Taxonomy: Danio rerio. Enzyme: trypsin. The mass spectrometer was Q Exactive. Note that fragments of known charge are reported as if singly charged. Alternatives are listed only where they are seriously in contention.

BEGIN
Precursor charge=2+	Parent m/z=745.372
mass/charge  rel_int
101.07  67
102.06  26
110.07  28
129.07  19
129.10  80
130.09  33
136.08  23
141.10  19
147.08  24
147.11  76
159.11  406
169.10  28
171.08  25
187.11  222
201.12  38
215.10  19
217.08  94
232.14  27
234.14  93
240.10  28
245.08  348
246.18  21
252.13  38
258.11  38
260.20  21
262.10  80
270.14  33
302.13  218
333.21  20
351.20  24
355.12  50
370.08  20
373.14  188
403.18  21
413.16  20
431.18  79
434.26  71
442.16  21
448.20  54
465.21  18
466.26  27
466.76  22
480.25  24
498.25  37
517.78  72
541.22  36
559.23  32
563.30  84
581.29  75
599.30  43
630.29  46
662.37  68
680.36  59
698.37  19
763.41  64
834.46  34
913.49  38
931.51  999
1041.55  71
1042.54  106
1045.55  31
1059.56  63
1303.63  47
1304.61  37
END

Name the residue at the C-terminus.
Lysine, symbol K.

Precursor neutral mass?
The calculation (m/z − 1.00728) × 2 returns 1488.729 Da.

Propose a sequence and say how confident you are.
SVDEQPATVETVSK
P(correct): 99%

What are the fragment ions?
imm(Q) (101.07); imm(E) (102.06); y1-H2O (129.10); y1-NH3 (130.09); y1 (147.11); a2 (159.11); b2-H2O (169.10); b2 (187.11); internal TV (201.12); internal VD (215.10); internal DE-CO (217.08); y2 (234.14); internal EQ-H2O (240.10); internal DE (245.08); internal PAT-H2O (252.13); internal EQ (258.11); internal PAT (270.14); b3 (302.13); y3 (333.21); internal DEQ-H2O (355.12); internal DEQ (373.14); a4 (403.18); b4-H2O (413.16); b4 (431.18); y4 (434.26); y9++ (466.26); internal PATVE (498.25); b5-H2O (541.22); b5 (559.23); y5 (563.30); internal PATVET (599.30); y6 (662.37); y7 (763.41); y8 (834.46); y9-H2O (913.49); y9 (931.51); y10-H2O (1041.55); y10-NH3 (1042.54); y10 (1059.56); y12 (1303.63)